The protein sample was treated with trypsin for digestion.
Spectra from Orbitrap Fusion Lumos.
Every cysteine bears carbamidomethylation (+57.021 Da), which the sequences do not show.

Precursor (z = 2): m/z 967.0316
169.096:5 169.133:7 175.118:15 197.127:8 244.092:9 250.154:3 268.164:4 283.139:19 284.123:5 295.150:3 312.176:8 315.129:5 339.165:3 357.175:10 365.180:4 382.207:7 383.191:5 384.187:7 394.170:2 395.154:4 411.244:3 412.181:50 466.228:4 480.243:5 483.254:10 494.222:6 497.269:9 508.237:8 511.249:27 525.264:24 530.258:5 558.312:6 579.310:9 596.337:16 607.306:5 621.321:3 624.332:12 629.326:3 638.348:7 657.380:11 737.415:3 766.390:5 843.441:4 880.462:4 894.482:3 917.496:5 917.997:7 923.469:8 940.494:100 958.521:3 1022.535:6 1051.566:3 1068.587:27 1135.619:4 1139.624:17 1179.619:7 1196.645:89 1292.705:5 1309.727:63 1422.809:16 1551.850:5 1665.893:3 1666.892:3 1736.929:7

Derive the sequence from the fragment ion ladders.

The precursor at m/z 967.0316 with charge 2+ has a neutral mass of 1932.049 Da.

Start at 19.018 (water plus a proton) and follow the y series from the C-terminus:
y1 175.118: +156.100 = R
y2 312.176: +137.058 = H
y3 411.244: +99.068 = V
y4 558.312: +147.068 = F
y5 657.380: +99.068 = V
y(n) 843.441: +186.061 = a mass that would fit W, or A + D, or E + G
y(n) 940.494: +97.053 = P
y(n) 1068.587: +128.093 = K
y(n) 1139.624: +71.037 = A
y(n) 1196.645: +57.021 = G
y(n) 1309.727: +113.082 = L/I
y(n) 1422.809: +113.082 = L/I
y(n) 1551.850: +129.041 = E
y(n) 1665.893: +114.043 = N
y(n) 1736.929: +71.036 = A
Whole peptide (MH+) minus the last y ion: 196.13 = a mass that would fit P + V

b ions in order from the N-terminus, measured from a proton (1.007):
b2 197.127: +196.120 = a mass that would fit P + V
b3 268.164: +71.037 = A
b4 382.207: +114.043 = N
b5 511.249: +129.042 = E
b6 624.332: +113.083 = L/I
b7 737.415: +113.083 = L/I

Putting the steps together: {196.120}ANELLGAKP{186.061}VFVHR. This is not a full sequence. L = Leu or Ile.

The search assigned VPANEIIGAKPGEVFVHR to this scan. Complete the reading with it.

- VP: calculated 196.121, observed 196.120
- GE: calculated 186.064, observed 186.061
The whole peptide comes to 1932.058 Da, against 1932.049 measured.

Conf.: near certain
Assigned peaks: 169.096: int(PA) | 169.133: a2 | 175.118: y1 | 197.127: b2 | 244.092: int(NE) | 250.154: b3-H2O | 268.164: b3 | 283.139: int(PAN) | 284.123: int(PGE) | 295.150: y2-NH3 | 312.176: y2 | 315.129: int(ANE) | 339.165: int(NEI-H2O) | 357.175: int(NEI) | 365.180: b4-NH3 | 382.207: b4 | 383.191: int(PGEV) | 411.244: y3 | 412.181: int(PANE) | 483.254: a5 | 494.222: b5-NH3 | 511.249: b5 | 525.264: int(PANEI) | 530.258: int(PGEVF) | 558.312: y4 | 596.337: a6 | 607.306: b6-NH3 | 624.332: b6 | 629.326: int(PGEVFV) | 638.348: int(PANEII) | 657.380: y5 | 737.415: b7 | 843.441: y7 | 917.496: y17(2+) | 917.997: y17(2+)+i | 923.469: y8-NH3 | 940.494: y8 | 958.521: precursor-NH3(2+) | 1051.566: y9-NH3 | 1068.587: y9 | 1139.624: y10 | 1179.619: y11-NH3 | 1196.645: y11 | 1292.705: y12-NH3 | 1309.727: y12 | 1422.809: y13 | 1551.850: y14 | 1665.893: y15 | 1666.892: y15+i | 1736.929: y16